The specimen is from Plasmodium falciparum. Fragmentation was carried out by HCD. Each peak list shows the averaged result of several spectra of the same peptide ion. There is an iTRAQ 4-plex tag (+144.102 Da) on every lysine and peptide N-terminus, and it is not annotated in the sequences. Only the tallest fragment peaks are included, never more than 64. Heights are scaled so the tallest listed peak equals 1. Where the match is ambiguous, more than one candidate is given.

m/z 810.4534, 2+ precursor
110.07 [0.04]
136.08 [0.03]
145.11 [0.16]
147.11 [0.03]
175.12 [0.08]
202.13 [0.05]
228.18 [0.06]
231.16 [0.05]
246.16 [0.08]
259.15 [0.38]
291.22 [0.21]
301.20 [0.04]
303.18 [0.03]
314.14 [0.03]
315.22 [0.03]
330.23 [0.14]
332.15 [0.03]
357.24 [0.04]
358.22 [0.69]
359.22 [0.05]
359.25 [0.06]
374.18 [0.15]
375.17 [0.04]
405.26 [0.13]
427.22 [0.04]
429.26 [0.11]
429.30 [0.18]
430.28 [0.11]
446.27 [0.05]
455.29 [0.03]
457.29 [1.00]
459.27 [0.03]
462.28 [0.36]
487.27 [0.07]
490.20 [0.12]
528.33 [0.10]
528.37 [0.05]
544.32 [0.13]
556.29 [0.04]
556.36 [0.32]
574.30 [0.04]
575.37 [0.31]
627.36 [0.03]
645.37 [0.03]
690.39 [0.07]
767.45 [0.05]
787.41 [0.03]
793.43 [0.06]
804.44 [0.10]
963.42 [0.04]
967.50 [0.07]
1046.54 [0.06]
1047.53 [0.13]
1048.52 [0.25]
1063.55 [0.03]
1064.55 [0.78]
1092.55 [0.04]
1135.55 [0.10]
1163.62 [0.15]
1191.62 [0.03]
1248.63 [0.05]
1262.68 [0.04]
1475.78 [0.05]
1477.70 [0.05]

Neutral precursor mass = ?
A neutral mass of 1618.892 Da follows from (m/z − 1.00728) × 2.

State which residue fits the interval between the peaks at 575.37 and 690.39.
That is a gap of 115.02, so it matches aspartate (D) (residue mass 115.03).

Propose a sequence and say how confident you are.
NVVVPYNDIGNK
ID confidence: 99%

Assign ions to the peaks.
y1 at 291.22; y2 at 405.26; y3 at 462.28; y4 at 575.37; y5 at 690.39; y6 at 804.44; y7 at 967.50; y8 at 1064.55; y9 at 1163.62; y10 at 1262.68; b1 at 259.15; b2 at 358.22; b3 at 457.29; b4 at 556.36; y6-NH3 at 787.41; y8-H2O at 1046.54; y8-NH3 at 1047.53; a1 at 231.16; a2 at 330.23; a3 at 429.30; a4 at 528.37; internal-PYN at 375.17; internal-VVPY at 459.27; internal-PYND at 490.20; Imm-Y at 136.08; cleaved tag at 145.11; b2 isotope at 359.22

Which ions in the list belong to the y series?
y1, y2, y3, y4, y5, y6, y7, y8, y9 and y10.

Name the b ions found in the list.
b1, b2, b3 and b4.

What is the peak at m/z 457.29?
The ion b3 gives the peak at m/z 457.29; it corresponds to the first 3 residues (NVV), charge 1+.